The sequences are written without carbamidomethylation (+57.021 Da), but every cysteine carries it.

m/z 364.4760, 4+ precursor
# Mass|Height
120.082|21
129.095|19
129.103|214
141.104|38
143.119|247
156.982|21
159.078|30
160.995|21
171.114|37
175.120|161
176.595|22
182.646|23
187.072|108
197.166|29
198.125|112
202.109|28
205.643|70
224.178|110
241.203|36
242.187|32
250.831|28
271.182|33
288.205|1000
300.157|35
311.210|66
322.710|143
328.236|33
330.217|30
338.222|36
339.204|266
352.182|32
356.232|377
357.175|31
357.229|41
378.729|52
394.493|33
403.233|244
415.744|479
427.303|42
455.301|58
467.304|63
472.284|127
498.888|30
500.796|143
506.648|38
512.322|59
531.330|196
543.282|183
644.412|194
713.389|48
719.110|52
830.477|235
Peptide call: KINVGIGEIKDIR (0.99)
Modifications: none
Molecular formula: C64H115N19O19
Calculated mass: 1453.8617 Da
Explained intensity: 76%
Protein match: Protein wntless homolog (WLS, Q5T9L3)
Residues: 208-220
Ions assigned:
143.12: GI-CO internal
159.08: GE-CO internal
171.11: GI internal
175.12: y1
187.07: GE internal
224.18: b2-H2O
242.19: b2
271.18: y2-NH3
288.21: y2
300.16: IGE internal
322.71: y5^2
328.24: a3
338.22: b3-H2O
339.20: b3-NH3
356.23: b3
403.23: y3
415.74: y7^2
427.30: a4
455.30: b4
472.28: y8^2
500.80: y9^2
512.32: b5
531.33: y4
644.41: y5
830.48: y7

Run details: The sample was sourced from Homo sapiens. Protein cleavage by trypsin. Ions fragmented via HCD.